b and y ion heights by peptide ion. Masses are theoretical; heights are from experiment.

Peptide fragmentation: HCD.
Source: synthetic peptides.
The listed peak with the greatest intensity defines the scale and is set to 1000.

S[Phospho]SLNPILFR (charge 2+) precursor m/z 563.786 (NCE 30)
175.12[50] = y1
255.04[20] = b2
322.19[60] = y2
323.21[80] = y5^2+
368.12[70] = b3
380.23[50] = y6^2+
435.27[80] = y3
482.16[20] = b4
548.36[40] = y4
645.41[880] = y5
759.45[1000] = y6
872.54[50] = y7
959.57[20] = y8

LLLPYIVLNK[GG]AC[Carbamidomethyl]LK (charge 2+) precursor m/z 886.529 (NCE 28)
147.11[40] = y1
227.18[310] = b2
260.20[10] = y2
340.26[80] = b3
420.23[50] = y3
491.26[50] = y4
586.84[20] = y9^2+
600.38[60] = b5
668.38[20] = y10^2+
713.46[30] = b6
716.90[1000] = y11^2+
733.40[30] = y5
773.44[260] = y12^2+
812.53[40] = b7
847.45[120] = y6
960.53[190] = y7
1059.60[240] = y8
1172.68[120] = y9
1335.75[60] = y10
1432.80[440] = y11

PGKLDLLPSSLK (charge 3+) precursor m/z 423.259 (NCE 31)
147.11[100] = y1
155.08[20] = b2
256.15[60] = b5^2+
260.20[70] = y2
266.16[270] = y5^2+
283.18[110] = b3
312.69[150] = b6^2+
347.23[140] = y3
369.23[20] = b7^2+
396.26[90] = b4
434.26[190] = y4
511.29[190] = b5
531.31[1000] = y5
561.33[20] = b11^2+
624.37[310] = b6
644.40[50] = y6
737.46[60] = b7
757.48[20] = y7
872.51[10] = y8

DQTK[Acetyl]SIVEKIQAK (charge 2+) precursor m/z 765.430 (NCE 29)
147.11[230] = y1
218.15[410] = y2
244.09[750] = b2
345.14[200] = b3
346.21[360] = y3
459.29[240] = y4
508.31[20] = y9^2+
515.25[140] = b4
587.39[290] = y5
593.36[260] = y10^2+
602.28[110] = b5
643.89[740] = y11^2+
707.92[200] = y12^2+
715.36[30] = b6
716.43[470] = y6
814.43[70] = b7
815.50[790] = y7
928.58[410] = y8
943.47[40] = b8
1015.61[1000] = y9
1184.65[150] = b10
1185.72[400] = y10
1286.77[280] = y11
1312.71[120] = b11
1383.75[30] = b12